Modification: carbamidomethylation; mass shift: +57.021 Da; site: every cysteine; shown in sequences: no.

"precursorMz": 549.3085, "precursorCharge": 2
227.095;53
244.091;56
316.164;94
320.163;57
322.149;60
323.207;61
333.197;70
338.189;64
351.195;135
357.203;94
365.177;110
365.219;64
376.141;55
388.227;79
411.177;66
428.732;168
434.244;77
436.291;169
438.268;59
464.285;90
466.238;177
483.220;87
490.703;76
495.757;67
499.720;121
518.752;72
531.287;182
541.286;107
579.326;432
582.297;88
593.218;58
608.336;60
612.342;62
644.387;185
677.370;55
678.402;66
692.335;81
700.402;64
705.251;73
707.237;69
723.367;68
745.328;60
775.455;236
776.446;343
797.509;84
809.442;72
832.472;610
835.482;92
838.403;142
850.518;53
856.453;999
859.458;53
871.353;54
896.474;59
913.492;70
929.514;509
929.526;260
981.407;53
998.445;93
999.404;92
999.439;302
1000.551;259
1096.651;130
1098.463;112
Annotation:
832.472  y7+
579.326  y4+
929.526  y8+
1000.551  y9+
775.455  y6+
466.238  y3+
388.227  y6++
678.402  y5+
Sequence: PAPGPVLQYR
ID confidence: 99%
Calculated monoisotopic mass: 1096.6029 Da
Error: -0.4 ppm
Intensity explained: 24%
Bonds covered: 7 of 9
Organism: Homo sapiens
Measured neutral mass: 1096.602 Da
Termini: one end was not made by the enzyme

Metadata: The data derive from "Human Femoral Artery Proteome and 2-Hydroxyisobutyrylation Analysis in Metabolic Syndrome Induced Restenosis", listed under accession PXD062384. The specimen is from Homo sapiens. Digestion protease: trypsin. The spectra were recorded on timsTOF Pro. The peak lists were processed by MaxQuant, which moves fragments of known charge to their 1+ m/z.